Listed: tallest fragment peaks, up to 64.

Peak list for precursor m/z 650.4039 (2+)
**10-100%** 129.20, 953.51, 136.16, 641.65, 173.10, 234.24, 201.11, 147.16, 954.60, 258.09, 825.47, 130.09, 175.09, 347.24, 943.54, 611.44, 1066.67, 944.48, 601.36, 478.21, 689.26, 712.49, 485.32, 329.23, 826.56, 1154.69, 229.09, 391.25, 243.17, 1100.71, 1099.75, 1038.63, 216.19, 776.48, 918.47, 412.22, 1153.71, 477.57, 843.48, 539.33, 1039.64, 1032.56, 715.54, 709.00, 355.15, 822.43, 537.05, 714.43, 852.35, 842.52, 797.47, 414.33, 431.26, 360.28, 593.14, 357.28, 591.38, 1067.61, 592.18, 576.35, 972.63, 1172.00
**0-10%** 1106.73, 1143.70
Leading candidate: RLLLDTLQLSK
Reliability: confident, 99%
Mods: none
Calculated monoisotopic mass: 1298.7922 Da
Share of listed intensity explained: 42%
Cleavages seen: 7 of 10
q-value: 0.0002
Order not fixed by the main ion series: L2-D5
Assignments:
ion	m/z
y1	147.16
y2	234.24
y3	347.24
y6	689.26
y10	1143.70
b5	611.44
b6	712.49
b7	825.47
b8	953.51
b9	1066.67
b10	1153.71
y2-H2O	216.19
y3-H2O	329.23
a3	355.15
a9	1038.63
a1 or y1-H2O	129.20
precursor-H2O++	641.65
b7 isotope	826.56
b8 isotope	954.60
b9 isotope	1067.61

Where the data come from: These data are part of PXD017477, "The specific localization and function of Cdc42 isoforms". The sample was prepared from Homo sapiens. Recorded for this sample: strain: HEK; material: cell lysate; extract: GFP-Trap immunoprecipitation, on-bead trypsin/LysC digest; time: 2 days after transfection. Digestion protease: trypsin. Fragmentation was carried out by HCD, with Orbitrap Fusion as the instrument. Expect fragment mass errors of up to 0.5 m/z.